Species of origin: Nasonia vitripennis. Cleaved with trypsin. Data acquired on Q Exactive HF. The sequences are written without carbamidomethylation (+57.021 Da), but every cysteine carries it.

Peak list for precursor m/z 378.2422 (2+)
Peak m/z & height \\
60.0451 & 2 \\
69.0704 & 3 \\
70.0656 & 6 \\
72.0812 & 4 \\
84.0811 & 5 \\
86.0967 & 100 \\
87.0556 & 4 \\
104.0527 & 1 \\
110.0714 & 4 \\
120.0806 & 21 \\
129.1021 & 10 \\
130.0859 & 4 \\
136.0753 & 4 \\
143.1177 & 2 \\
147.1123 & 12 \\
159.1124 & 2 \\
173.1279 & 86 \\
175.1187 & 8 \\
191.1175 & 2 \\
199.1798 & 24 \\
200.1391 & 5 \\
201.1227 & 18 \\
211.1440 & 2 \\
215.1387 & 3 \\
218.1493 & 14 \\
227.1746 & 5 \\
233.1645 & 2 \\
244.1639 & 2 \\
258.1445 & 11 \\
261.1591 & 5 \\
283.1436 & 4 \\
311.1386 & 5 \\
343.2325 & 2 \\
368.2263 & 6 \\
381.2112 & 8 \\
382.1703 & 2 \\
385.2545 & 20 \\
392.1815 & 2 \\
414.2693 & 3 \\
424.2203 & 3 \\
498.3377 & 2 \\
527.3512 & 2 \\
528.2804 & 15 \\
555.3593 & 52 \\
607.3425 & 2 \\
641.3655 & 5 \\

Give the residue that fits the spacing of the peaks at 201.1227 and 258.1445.
It works out to 57.0218, which fits glycine (G) (residue mass 57.0215).

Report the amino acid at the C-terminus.
R = arginine.

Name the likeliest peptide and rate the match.
#1 SLGLPIR [0.85]

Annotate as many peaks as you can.
60.0451 (a1+); 70.0656 (imm P); 86.0967 (imm L/I); 173.1279 (a2+); 175.1187 (y1+); 201.1227 (b2+); 211.1440 (int LP); 258.1445 (b3+); 368.2263 (y3-NH3+); 385.2545 (y3+); 498.3377 (y4+); 555.3593 (y5+)

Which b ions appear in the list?
b2 and b3.

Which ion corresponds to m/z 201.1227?
m/z 201.1227 is b2+: the first 2 residues (SL), charge 1+.

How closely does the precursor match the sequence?
Theoretical m/z 378.2423; mass error -0.4 ppm.

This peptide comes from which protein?
N-acyl-aliphatic-L-amino acid amidohydrolase (A0A7M7R4K2), residues 45 to 51; the same sequence is also encoded elsewhere (other genes: 5).